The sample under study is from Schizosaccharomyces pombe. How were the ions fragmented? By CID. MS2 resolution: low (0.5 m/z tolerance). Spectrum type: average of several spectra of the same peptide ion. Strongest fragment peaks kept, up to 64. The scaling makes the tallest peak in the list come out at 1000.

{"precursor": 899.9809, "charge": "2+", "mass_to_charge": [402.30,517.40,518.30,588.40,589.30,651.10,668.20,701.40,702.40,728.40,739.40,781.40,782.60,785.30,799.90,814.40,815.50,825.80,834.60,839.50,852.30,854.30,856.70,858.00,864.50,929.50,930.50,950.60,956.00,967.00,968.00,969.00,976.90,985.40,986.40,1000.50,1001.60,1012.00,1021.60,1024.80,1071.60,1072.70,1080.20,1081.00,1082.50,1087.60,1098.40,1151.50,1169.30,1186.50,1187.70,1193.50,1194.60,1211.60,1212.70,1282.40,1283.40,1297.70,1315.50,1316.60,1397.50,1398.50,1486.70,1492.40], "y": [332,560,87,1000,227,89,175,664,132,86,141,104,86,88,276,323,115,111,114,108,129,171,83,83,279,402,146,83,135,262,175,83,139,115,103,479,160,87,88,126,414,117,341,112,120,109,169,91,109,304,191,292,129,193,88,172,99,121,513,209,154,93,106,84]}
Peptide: LSIGIEDAADLIADLNR [99%]
PTMs: none | Elemental formula: C77H131N21O28 | Share of listed intensity explained: 67% | From protein: Uncharacterized trans-sulfuration enzyme C23A1.14c (SPAC23A1.14c, O42851) | Organism: Schizosaccharomyces pombe
Assigned peaks: y3 (402.30) | y4 (517.40) | y4+i (518.30) | y5 (588.40) | y5+i (589.30) | y6 (701.40) | y6+i (702.40) | b7 (728.40) | b8-H2O (781.40) | y15²⁺ (799.90) | y7 (814.40) | y7+i (815.50) | b9-H2O (852.30) | y8 (929.50) | y8+i (930.50) | b10 (985.40) | y9 (1000.50) | y9+i (1001.60) | y10 (1071.60) | y10+i (1072.70) | b11 (1098.40) | y11 (1186.50) | y11+i (1187.70) | b12-H2O (1193.50) | b12-H2O+i (1194.60) | b12 (1211.60) | b12+i (1212.70) | y12-H2O (1297.70) | y12 (1315.50) | y12+i (1316.60) | b14 (1397.50) | b14+i (1398.50)